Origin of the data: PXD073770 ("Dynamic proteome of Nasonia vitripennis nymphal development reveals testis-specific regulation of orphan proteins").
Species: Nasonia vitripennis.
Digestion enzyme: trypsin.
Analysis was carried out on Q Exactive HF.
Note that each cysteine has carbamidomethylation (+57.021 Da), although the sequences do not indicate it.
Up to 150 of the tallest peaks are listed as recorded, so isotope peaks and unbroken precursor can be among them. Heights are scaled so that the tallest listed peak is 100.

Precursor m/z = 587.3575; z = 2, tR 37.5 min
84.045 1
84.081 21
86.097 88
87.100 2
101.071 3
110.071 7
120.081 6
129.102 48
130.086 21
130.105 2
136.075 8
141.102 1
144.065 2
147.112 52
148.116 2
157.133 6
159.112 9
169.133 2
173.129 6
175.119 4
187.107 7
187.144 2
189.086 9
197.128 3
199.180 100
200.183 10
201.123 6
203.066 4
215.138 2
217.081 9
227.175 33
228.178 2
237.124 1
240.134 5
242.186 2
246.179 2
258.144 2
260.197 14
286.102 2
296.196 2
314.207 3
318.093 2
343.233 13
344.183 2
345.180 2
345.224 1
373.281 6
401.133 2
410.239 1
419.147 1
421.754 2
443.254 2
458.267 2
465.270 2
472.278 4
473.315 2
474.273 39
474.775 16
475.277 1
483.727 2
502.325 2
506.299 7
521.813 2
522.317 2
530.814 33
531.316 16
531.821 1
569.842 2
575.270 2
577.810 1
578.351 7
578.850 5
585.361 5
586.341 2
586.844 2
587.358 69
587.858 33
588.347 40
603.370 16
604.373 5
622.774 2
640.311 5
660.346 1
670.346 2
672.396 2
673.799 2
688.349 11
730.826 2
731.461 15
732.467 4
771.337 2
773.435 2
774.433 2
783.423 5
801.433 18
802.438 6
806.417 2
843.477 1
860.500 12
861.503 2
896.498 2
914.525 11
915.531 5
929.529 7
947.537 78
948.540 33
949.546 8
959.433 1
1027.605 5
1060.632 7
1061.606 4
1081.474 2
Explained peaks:
147.11	y1+ +K
260.20	y2+ +L
373.28	y3+ +L
502.33	y4+ +E
603.37	y5+ +T
731.46	y6+ +K
860.50	y7+ +E
947.54	y8+ +S
474.27	y8++
1060.63	y9+ +L
530.81	y9++
227.18	b2+ +LL
314.21	b3+ +S
443.25	b4+ +E
672.40	b6+ +KT
801.43	b7+ +E
914.53	b8+ +L
1027.61	b9+ +L
129.10	y1-H2O+
130.09	y1-NH3+
242.19	y2-H2O+
585.36	y5-H2O+
843.48	y7-NH3+
421.75	y7-H2O++
929.53	y8-H2O+
465.27	y8-H2O++
521.81	y9-H2O++
296.20	b3-H2O+
783.42	b7-H2O+
896.50	b8-H2O+
199.18	a2+
773.44	a7+
578.35	p-H2O++
587.36	p++
173.13	LS-CO internal
189.09	SE-CO internal
201.12	LS internal
217.08	SE internal
240.13	EK-H2O internal
258.14	EK internal
344.18	TEL internal
472.28	KTEL internal
84.05	imm E-H2O
84.08	imm K-NH3
86.10	imm L/I
87.10	imm L/I M+1
130.11	y1-H2O+ M+1
148.12	y1+ M+1
200.18	a2+ M+1
228.18	b2+ M+1
474.78	y8++ M+1
475.28	y8++ M+2
522.32	y9-H2O++ M+1
531.32	y9++ M+1
531.82	y9++ M+2
578.85	p-H2O++ M+1
587.86	p++ M+1
604.37	y5+ M+1
732.47	y6+ M+1
774.43	a7+ M+1
802.44	b7+ M+1
861.50	y7+ M+1
915.53	b8+ M+1
948.54	y8+ M+1
949.55	y8+ M+2
Call: LLSEKTELLK
Probability correct: 0.99
Elemental formula: C53H96N12O17; Calculated monoisotopic mass: 1172.7016 Da; Precursor error: -1.0 ppm; Explained intensity: 83%; Backbone bonds with an ion: 9 of 9; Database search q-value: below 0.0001; Neutral mass: 1172.700 Da; Residues the ladder does not order: none